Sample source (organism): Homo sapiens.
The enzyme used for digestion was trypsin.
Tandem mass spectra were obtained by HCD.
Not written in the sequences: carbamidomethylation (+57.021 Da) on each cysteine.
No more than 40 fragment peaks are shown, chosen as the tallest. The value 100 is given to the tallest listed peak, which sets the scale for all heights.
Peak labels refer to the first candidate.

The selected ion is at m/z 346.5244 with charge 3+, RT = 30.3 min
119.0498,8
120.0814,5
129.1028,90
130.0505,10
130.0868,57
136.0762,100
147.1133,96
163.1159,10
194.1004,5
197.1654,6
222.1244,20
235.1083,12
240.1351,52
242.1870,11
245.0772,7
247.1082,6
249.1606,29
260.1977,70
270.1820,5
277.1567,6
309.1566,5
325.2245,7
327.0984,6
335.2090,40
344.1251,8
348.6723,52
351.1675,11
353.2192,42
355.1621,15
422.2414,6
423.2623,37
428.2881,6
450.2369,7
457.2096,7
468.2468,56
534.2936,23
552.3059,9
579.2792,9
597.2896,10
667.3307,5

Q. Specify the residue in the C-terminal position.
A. K = lysine.

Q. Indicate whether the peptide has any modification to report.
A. No, nothing to report.

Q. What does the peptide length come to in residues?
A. It contains 8 residues.

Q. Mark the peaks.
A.
* 147.1133 = y1+ +K
* 260.1977 = y2+ +I
* 423.2623 = y3+ +Y
* 552.3059 = y4+ +E
* 667.3307 = y5+ +D
* 129.1028 = y1-H2O+
* 130.0868 = y1-NH3+
* 242.1870 = y2-H2O+
* 534.2936 = y4-H2O+
* 240.1351 = b2-H2O+
* 353.2192 = b3-H2O+
* 468.2468 = b4-H2O+
* 597.2896 = b5-H2O+
* 245.0772 = int(DE)
* 249.1606 = int(YI-CO)
* 277.1567 = int(YI)
* 136.0762 = imm. Y

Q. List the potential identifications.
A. {"EKLDEYIK": "confident"}

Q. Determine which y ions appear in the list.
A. y1, y2, y3, y4 and y5.